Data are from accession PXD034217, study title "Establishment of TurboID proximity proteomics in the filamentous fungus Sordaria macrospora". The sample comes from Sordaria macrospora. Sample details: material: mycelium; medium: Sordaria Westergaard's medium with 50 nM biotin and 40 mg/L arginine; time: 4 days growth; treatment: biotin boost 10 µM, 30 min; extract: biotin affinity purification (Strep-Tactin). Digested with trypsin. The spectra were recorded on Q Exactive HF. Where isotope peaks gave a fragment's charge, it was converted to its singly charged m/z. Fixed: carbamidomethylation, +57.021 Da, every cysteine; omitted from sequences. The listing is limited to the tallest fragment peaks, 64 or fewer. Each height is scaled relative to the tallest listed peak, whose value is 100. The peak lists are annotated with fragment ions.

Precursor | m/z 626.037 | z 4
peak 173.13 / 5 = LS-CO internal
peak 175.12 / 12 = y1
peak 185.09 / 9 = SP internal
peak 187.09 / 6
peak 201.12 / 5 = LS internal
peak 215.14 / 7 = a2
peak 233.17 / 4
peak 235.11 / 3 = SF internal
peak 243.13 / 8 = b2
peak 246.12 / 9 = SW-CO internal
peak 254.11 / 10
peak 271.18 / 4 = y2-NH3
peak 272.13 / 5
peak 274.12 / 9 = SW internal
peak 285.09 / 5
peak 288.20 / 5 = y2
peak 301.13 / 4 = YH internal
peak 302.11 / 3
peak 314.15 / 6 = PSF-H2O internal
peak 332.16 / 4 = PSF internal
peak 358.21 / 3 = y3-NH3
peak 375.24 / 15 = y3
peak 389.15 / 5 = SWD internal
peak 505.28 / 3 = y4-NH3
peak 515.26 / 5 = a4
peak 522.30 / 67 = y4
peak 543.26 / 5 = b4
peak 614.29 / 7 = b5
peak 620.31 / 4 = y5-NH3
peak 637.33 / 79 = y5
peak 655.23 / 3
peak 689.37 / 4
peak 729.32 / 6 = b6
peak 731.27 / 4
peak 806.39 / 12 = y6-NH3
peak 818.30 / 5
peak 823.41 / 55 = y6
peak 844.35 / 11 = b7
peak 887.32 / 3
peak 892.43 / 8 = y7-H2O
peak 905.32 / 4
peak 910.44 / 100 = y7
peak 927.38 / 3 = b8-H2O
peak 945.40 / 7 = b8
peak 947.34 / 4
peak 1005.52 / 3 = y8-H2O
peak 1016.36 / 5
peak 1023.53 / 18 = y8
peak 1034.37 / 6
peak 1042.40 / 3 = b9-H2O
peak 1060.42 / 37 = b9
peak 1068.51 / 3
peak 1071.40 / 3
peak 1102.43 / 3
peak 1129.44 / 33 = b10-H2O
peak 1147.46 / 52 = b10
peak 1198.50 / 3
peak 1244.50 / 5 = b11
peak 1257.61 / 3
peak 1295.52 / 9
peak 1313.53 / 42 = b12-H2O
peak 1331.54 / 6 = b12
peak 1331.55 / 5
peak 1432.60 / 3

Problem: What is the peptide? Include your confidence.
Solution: IEYHADDTDSPSFLSWDFSLR - near certain, 99%